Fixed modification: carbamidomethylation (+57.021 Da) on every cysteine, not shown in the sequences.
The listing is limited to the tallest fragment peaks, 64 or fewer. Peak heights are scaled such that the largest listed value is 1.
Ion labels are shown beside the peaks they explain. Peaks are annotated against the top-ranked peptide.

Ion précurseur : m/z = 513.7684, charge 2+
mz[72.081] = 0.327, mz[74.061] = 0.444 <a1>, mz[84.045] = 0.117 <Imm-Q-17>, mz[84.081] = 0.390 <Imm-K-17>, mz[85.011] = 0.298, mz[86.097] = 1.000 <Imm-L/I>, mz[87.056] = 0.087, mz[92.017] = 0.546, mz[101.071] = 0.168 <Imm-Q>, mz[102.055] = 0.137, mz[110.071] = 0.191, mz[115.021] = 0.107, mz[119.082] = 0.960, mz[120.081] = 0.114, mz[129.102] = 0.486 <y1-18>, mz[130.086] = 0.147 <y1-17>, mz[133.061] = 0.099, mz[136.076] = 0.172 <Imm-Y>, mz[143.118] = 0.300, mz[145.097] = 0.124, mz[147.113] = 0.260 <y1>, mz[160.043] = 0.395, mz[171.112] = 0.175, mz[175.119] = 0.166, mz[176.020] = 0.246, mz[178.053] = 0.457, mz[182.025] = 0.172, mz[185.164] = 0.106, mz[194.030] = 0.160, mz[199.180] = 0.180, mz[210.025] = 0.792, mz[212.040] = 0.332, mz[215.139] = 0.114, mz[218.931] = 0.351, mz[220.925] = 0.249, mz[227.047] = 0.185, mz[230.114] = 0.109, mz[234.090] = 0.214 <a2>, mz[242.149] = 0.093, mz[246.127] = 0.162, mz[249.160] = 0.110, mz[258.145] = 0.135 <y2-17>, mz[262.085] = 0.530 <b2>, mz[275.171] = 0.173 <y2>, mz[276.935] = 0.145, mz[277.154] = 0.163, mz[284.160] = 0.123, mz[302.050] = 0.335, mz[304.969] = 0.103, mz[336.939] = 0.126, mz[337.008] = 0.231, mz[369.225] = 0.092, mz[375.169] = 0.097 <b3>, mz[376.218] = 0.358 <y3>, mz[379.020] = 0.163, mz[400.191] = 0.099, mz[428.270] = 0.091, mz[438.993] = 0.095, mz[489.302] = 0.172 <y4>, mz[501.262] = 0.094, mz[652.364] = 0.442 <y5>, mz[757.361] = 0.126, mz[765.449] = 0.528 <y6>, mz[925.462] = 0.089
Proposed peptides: {"TCLYLTQK": "confident"}
Mods: only the fixed ones
Theoretical neutral mass: 1025.5216 Da
Intensity explained: 37%
Bonds covered: 6 of 7
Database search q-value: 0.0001
Source protein: Gem-associated protein 5 (rig, Q86BY9)
Protein positions: 989-996
Species: Drosophila melanogaster
Order not fixed by the main ion series: T1-C2

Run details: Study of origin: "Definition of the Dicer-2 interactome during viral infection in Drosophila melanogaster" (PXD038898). The origin of the sample is Drosophila melanogaster. The sample: material: whole adult flies; extract: anti-GFP immunoprecipitate. The protein sample was treated with trypsin for digestion. Acquired on Q Exactive.